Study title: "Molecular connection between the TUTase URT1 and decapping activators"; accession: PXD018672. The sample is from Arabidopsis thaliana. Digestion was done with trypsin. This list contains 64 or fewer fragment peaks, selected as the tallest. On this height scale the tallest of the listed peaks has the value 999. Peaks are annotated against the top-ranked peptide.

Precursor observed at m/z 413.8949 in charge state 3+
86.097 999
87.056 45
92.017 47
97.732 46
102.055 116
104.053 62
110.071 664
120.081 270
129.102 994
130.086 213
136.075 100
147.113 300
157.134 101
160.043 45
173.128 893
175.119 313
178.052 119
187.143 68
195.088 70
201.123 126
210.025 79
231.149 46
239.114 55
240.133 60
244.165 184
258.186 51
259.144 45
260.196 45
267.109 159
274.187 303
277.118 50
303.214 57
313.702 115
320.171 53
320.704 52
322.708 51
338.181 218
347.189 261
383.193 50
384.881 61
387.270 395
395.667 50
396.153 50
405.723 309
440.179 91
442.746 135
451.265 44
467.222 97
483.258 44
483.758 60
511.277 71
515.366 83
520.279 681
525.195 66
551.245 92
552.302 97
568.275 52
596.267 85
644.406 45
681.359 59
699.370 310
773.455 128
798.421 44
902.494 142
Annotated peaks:
y1	175.119
y2	274.187
y3	387.270
y4	515.366
y4++	258.186
y5	644.406
y5++	322.708
y6	773.455
y7	902.494
y8++	520.279
y8+++	347.189
y9+++	384.881
b2	201.123
b3	338.181
b4	467.222
b5	596.267
y5-H2O++	313.702
y7-H2O++	442.746
y8-H2O++	511.277
b3-H2O	320.171
a2	173.128
a5	568.275
int HE-CO	239.114
int HE	267.109
int HEE	396.153
int HEEE	525.195
imm. L/I	86.097
imm. E	102.055
imm. H	110.071
Call: SLHEEEKLVR (99%)
Formula: C53H90N16O18 | Calculated mass: 1238.6619 Da | Cleavages seen: 9 of 9 | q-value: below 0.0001 | Stretches of unproven order: none